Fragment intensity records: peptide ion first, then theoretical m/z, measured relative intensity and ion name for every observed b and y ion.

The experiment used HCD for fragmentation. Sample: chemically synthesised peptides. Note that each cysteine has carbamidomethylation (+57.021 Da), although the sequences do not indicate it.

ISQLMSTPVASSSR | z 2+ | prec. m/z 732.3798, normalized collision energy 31
MZ=1350.668|INT=4 y13
MZ=1263.636|INT=2 y12
MZ=1135.578|INT=39 y11
MZ=1022.494|INT=91 y10
MZ=891.453|INT=100 y9
MZ=804.421|INT=30 y8
MZ=703.373|INT=85 y7
MZ=606.321|INT=3 y6
MZ=573.307|INT=4 b5
MZ=507.252|INT=9 y5
MZ=442.266|INT=15 b4
MZ=436.215|INT=7 y4
MZ=352.190|INT=2 y7 2+
MZ=349.183|INT=7 y3
MZ=329.182|INT=44 b3
MZ=262.151|INT=2 y2
MZ=201.123|INT=4 b2
MZ=175.119|INT=4 y1

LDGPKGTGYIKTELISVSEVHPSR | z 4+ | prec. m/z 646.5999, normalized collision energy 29
MZ=1002.525|INT=36 b10
MZ=997.506|INT=26 y9
MZ=910.474|INT=8 y8
MZ=889.441|INT=36 b9
MZ=837.459|INT=19 b16 2+
MZ=811.406|INT=49 y7
MZ=793.943|INT=17 b15 2+
MZ=791.433|INT=29 y14 2+
MZ=742.399|INT=22 b21 3+
MZ=737.401|INT=30 b14 2+
MZ=727.386|INT=41 y13 2+
MZ=726.378|INT=11 b8
MZ=724.374|INT=18 y6
MZ=680.859|INT=12 b13 2+
MZ=676.862|INT=17 y12 2+
MZ=669.357|INT=7 b7
MZ=616.338|INT=27 b12 2+
MZ=612.341|INT=28 y11 2+
MZ=595.331|INT=34 y5
MZ=555.799|INT=25 y10 2+
MZ=527.958|INT=23 y14 3+
MZ=499.257|INT=28 y9 2+
MZ=496.263|INT=53 y4
MZ=455.741|INT=11 y8 2+
MZ=406.206|INT=30 y7 2+
MZ=359.204|INT=100 y3
MZ=298.169|INT=21 y5 2+
MZ=248.635|INT=25 y4 2+
MZ=229.118|INT=8 b2
MZ=175.119|INT=65 y1

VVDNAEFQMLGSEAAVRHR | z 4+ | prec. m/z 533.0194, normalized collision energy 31
MZ=1034.461|INT=1 b9
MZ=965.963|INT=1 y17 2+
MZ=909.446|INT=1 b17 2+
MZ=908.450|INT=1 y16 2+
MZ=903.421|INT=3 b8
MZ=851.428|INT=1 y15 2+
MZ=815.910|INT=2 y14 2+
MZ=775.362|INT=1 b7
MZ=751.388|INT=6 y13 2+
MZ=709.422|INT=1 y6
MZ=677.854|INT=8 y12 2+
MZ=628.294|INT=7 b6
MZ=613.825|INT=38 y11 2+
MZ=567.347|INT=1 y4
MZ=548.305|INT=50 y10 2+
MZ=499.251|INT=6 b5
MZ=491.762|INT=100 y9 2+
MZ=468.279|INT=1 y3
MZ=463.252|INT=8 y8 2+
MZ=428.214|INT=2 b4
MZ=419.736|INT=2 y7 2+
MZ=409.552|INT=1 y11 3+
MZ=365.872|INT=2 y10 3+
MZ=355.214|INT=5 y6 2+
MZ=328.177|INT=1 y9 3+
MZ=319.696|INT=1 y5 2+
MZ=314.171|INT=1 b3
MZ=312.178|INT=2 y2
MZ=309.170|INT=1 y8 3+
MZ=284.177|INT=1 y4 2+
MZ=234.643|INT=1 y3 2+
MZ=199.144|INT=5 b2
MZ=175.119|INT=9 y1

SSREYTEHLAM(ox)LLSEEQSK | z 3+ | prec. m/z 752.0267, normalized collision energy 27
MZ=1264.645|INT=8 y11
MZ=1174.549|INT=4 b10
MZ=1151.561|INT=33 y10
MZ=1103.512|INT=9 b9
MZ=1080.524|INT=18 y9
MZ=1010.968|INT=7 b17 2+
MZ=990.428|INT=21 b8
MZ=946.938|INT=10 b16 2+
MZ=933.489|INT=20 y8
MZ=882.417|INT=11 b15 2+
MZ=853.369|INT=37 b7
MZ=820.405|INT=35 y7
MZ=817.896|INT=6 b14 2+
MZ=774.380|INT=24 b13 2+
MZ=717.838|INT=34 b12 2+
MZ=707.321|INT=37 y6
MZ=701.356|INT=7 y12 2+
MZ=661.296|INT=57 b11 2+
MZ=620.289|INT=12 y5
MZ=587.778|INT=54 b10 2+
MZ=552.259|INT=58 b9 2+
MZ=495.717|INT=100 b8 2+
MZ=491.246|INT=9 y4
MZ=362.203|INT=4 y3
MZ=234.145|INT=17 y2
MZ=147.113|INT=10 y1

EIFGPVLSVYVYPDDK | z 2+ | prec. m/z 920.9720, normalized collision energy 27
MZ=1598.810|INT=11 y14
MZ=1451.742|INT=25 y13
MZ=1394.720|INT=30 y12
MZ=1367.725|INT=1 b12
MZ=1297.667|INT=5 y11
MZ=1204.661|INT=2 b11
MZ=1198.599|INT=36 y10
MZ=1105.593|INT=2 b10
MZ=1085.515|INT=55 y9
MZ=998.483|INT=16 y8
MZ=942.529|INT=2 b9
MZ=899.415|INT=35 y7
MZ=843.461|INT=2 b8
MZ=799.909|INT=12 y14 2+
MZ=756.429|INT=7 b7
MZ=736.351|INT=16 y6
MZ=726.374|INT=5 y13 2+
MZ=697.864|INT=21 y12 2+
MZ=643.345|INT=11 b6
MZ=637.283|INT=57 y5
MZ=599.803|INT=1 y10 2+
MZ=474.219|INT=100 y4
MZ=447.224|INT=8 b4
MZ=390.202|INT=6 b3
MZ=377.167|INT=5 y3
MZ=262.140|INT=14 y2
MZ=243.134|INT=36 b2
MZ=147.113|INT=2 y1

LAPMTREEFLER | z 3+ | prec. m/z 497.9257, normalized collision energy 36
MZ=822.399|INT=8 y6
MZ=693.357|INT=5 y5
MZ=689.843|INT=11 y11 2+
MZ=654.324|INT=78 y10 2+
MZ=605.798|INT=100 y9 2+
MZ=564.314|INT=9 y4
MZ=540.278|INT=43 y8 2+
MZ=489.754|INT=2 y7 2+
MZ=417.246|INT=6 y3
MZ=400.210|INT=1 b7 2+
MZ=304.162|INT=4 y2
MZ=185.128|INT=10 b2
MZ=175.119|INT=25 y1

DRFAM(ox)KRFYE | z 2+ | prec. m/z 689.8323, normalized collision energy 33
MZ=1107.529|INT=8 y8
MZ=960.461|INT=9 y7
MZ=889.424|INT=7 y6
MZ=765.371|INT=6 b6
MZ=742.388|INT=25 y5
MZ=632.319|INT=100 y9 2+
MZ=616.306|INT=18 b9 2+
MZ=614.293|INT=19 y4
MZ=554.268|INT=7 y8 2+
MZ=490.241|INT=10 b4
MZ=461.240|INT=21 b7 2+
MZ=445.215|INT=6 y6 2+
MZ=311.124|INT=24 y2
MZ=272.135|INT=42 b2
MZ=148.060|INT=30 y1

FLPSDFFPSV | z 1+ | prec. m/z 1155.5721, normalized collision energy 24
MZ=1038.493|INT=4 b9
MZ=1008.504|INT=1 y9
MZ=951.461|INT=3 b8
MZ=895.420|INT=56 y8
MZ=854.408|INT=100 b7
MZ=798.367|INT=1 y7
MZ=711.335|INT=1 y6
MZ=707.340|INT=17 b6
MZ=596.308|INT=2 y5
MZ=560.271|INT=3 b5
MZ=449.239|INT=18 y4
MZ=445.245|INT=1 b4
MZ=358.213|INT=1 b3
MZ=302.171|INT=12 y3
MZ=261.160|INT=1 b2
MZ=205.118|INT=1 y2

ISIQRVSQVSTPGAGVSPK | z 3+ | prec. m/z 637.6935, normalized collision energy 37
MZ=999.547|INT=9 y11
MZ=912.526|INT=31 b8
MZ=900.479|INT=27 y10
MZ=899.495|INT=18 y18 2+
MZ=855.979|INT=7 y17 2+
MZ=813.446|INT=13 y9
MZ=799.436|INT=18 y16 2+
MZ=784.468|INT=10 b7
MZ=712.399|INT=100 y8
MZ=615.346|INT=29 y7
MZ=598.367|INT=8 b5
MZ=558.325|INT=8 y6
MZ=487.287|INT=16 y5
MZ=407.227|INT=10 y9 2+
MZ=356.703|INT=39 y8 2+
MZ=331.198|INT=44 y3
MZ=244.166|INT=67 y2
MZ=201.123|INT=39 b2
MZ=147.113|INT=53 y1

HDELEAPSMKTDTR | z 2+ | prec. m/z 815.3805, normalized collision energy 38
MZ=1248.625|INT=18 y11
MZ=1135.541|INT=31 y10
MZ=1006.499|INT=38 y9
MZ=935.461|INT=47 y8
MZ=495.220|INT=26 b4
MZ=382.136|INT=38 b3
MZ=276.167|INT=100 y2
MZ=253.093|INT=49 b2
MZ=175.119|INT=27 y1